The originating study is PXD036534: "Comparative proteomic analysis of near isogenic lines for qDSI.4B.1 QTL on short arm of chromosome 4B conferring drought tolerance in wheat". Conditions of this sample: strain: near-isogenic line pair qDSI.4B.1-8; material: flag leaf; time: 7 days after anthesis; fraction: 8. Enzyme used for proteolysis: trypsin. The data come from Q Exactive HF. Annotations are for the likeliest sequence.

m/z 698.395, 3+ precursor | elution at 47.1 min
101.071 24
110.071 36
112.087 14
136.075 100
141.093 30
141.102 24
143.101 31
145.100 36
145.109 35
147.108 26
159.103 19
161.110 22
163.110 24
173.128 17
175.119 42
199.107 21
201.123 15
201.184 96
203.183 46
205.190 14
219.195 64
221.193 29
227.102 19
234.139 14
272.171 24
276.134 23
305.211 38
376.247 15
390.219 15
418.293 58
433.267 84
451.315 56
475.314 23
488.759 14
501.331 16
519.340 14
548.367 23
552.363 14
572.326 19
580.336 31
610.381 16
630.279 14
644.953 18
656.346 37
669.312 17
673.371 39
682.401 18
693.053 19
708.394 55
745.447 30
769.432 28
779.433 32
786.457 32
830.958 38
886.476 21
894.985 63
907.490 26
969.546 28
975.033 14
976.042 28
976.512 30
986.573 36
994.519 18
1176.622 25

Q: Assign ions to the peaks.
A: y1 = 175.119; y2 = 272.171; y5 = 572.326; y6 = 673.371; y7 = 786.457; y9 = 986.573; y15²⁺ = 830.958; b1 = 433.267; b2 = 580.336; b3 = 708.394; b4 = 779.433; b5 = 907.490; b6 = 994.519; y6-NH3 = 656.346; y7-NH3 = 769.432; y9-NH3 = 969.546; b6-H2O = 976.512; b8-H2O = 1176.622; immonium Q = 101.071; immonium R-NH3 = 112.087; cleaved tag = 305.211

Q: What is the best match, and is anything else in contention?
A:
1. [iTRAQ8plex]-QFQAQSISIITGSRPR - 0.99